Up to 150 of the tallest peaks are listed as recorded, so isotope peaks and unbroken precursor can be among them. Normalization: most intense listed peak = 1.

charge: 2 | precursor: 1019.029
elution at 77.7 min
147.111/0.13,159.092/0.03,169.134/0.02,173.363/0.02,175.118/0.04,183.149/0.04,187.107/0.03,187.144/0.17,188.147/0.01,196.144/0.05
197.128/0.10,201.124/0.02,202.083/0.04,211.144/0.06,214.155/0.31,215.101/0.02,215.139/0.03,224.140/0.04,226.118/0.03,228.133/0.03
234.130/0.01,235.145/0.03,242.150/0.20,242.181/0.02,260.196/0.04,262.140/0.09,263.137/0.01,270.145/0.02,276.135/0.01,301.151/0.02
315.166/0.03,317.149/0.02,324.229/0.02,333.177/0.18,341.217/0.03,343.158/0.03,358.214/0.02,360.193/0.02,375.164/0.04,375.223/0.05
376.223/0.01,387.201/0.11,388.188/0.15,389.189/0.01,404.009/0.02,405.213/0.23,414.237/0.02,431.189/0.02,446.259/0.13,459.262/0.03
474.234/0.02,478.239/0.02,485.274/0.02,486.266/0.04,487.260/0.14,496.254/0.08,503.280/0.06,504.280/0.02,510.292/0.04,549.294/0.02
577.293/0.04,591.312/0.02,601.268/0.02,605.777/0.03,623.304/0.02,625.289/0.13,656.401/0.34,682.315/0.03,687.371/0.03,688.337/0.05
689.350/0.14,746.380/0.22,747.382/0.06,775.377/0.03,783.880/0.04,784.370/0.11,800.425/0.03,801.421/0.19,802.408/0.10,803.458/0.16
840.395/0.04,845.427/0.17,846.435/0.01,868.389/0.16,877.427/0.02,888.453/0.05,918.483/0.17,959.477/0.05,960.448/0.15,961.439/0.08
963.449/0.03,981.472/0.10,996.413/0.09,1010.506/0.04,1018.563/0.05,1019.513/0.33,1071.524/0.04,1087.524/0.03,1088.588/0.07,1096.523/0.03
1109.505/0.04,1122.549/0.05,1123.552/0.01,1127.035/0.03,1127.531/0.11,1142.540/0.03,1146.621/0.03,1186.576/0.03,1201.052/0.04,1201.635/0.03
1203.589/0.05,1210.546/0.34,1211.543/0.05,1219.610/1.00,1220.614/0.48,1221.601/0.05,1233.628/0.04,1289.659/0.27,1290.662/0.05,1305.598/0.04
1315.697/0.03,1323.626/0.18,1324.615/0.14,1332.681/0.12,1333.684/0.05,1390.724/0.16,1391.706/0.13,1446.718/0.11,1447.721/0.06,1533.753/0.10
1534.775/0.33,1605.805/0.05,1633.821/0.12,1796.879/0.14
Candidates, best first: {"QIYVSNLPYNVGWQDLK": "99%"}
Cleavages seen: 14 of 16 | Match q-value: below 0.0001 | Taxon: Sordaria macrospora | Neutral mass: 2036.043 Da | Residues the ladder does not order: Q1-I2, N10-V11
Fragment ions:
m/z 147.111: y1
m/z 159.092: W immonium
m/z 183.149: int. LP-CO
m/z 187.107: int. VS
m/z 202.083: int. SN
m/z 211.144: int. LP
m/z 214.155: a2
m/z 224.140: b2-H2O
m/z 228.133: int. NL
m/z 235.145: int. YV-CO
m/z 242.150: b2
m/z 260.196: y2
m/z 263.137: int. YV
m/z 301.151: int. VSN
m/z 315.166: int. SNL
m/z 375.164: int. PYN
m/z 375.223: y3
m/z 376.223: int. IYV
m/z 387.201: b3-H2O
m/z 388.188: b3-NH3
m/z 389.189: b3-NH3 iso1
m/z 405.213: b3
m/z 474.234: int. PYNV
m/z 485.274: y4-H2O
m/z 486.266: b4-H2O
m/z 487.260: b4-NH3
m/z 503.280: y4
m/z 504.280: y4 iso1
m/z 591.312: b5
m/z 688.337: b6-NH3
m/z 689.350: y5
m/z 746.380: y6
m/z 747.382: y6 iso1
m/z 800.425: b7-H2O
m/z 801.421: b7-NH3
m/z 959.477: y8
m/z 1010.506: precursor-NH3^2
m/z 1122.549: y9
m/z 1123.552: y9 iso1
m/z 1219.610: y10
m/z 1220.614: y10 iso1
m/z 1332.681: y11
m/z 1333.684: y11 iso1
m/z 1446.718: y12
m/z 1447.721: y12 iso1
m/z 1533.753: y13
m/z 1534.775: b13

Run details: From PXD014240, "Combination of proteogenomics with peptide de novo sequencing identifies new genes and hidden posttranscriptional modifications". Source organism: Sordaria macrospora. Sample conditions: strain: R19027 (wild type); genotype: wild type; genome: PRJNA391581; material: mycelium; time: 7 days; medium: BMM liquid medium; method: trypsin digestion, pH 8. Proteolysis was carried out with trypsin.